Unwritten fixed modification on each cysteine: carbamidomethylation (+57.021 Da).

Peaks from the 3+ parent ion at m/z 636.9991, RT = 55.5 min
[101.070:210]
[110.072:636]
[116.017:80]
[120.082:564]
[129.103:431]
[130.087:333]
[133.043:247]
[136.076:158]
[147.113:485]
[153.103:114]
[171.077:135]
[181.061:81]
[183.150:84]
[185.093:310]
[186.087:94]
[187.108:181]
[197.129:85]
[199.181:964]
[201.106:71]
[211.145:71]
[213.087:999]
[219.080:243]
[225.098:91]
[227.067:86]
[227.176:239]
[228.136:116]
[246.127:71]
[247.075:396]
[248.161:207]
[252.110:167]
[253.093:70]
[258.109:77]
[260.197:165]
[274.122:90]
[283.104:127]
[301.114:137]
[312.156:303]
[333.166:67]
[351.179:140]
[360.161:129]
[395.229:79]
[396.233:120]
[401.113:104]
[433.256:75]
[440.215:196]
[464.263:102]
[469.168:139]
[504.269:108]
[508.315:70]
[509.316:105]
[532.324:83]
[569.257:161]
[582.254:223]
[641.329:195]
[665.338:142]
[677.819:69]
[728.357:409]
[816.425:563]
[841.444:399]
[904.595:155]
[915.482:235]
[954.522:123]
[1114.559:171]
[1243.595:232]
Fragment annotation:
ion	m/z
y1 +K	147.113
y2 +L	260.197
y4 +DE	504.269
y5 +H	641.329
y6 +S	728.357
y7 +L	841.444
y8 +I	954.522
y9 +C	1114.559
y10 +E	1243.595
b2 +LL	227.176
y1-H2O	129.103
y1-NH3	130.087
y11-NH3(2+)	677.819
a2	199.181
internal PDV	312.156
internal PDVQ	440.215
internal SHDE	469.168
internal PDVQE	569.257
immonium Q	101.070
immonium H	110.072
immonium C(cam)	133.043
Peptide call: LLPDVQECILSHDELK (0.99)
Calculated monoisotopic mass: 1907.9663 Da
Intensity explained: 46%
Cleavages seen: 10 of 15
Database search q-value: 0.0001
Protein: D-ribose pyranase (rbsD, A0AAE6IWC7)
Neutral mass: 1907.975 Da
Order not fixed by the main ion series: P3-Q6, D13-E14

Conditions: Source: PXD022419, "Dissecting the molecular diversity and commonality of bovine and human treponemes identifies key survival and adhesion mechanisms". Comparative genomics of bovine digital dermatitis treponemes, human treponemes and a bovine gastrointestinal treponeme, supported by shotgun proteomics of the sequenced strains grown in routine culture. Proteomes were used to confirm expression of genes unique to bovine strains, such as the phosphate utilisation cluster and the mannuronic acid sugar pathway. Conditions of this sample: material: cell pellet. Peptides were produced with trypsin as the protease. The measurements were made on Q Exactive.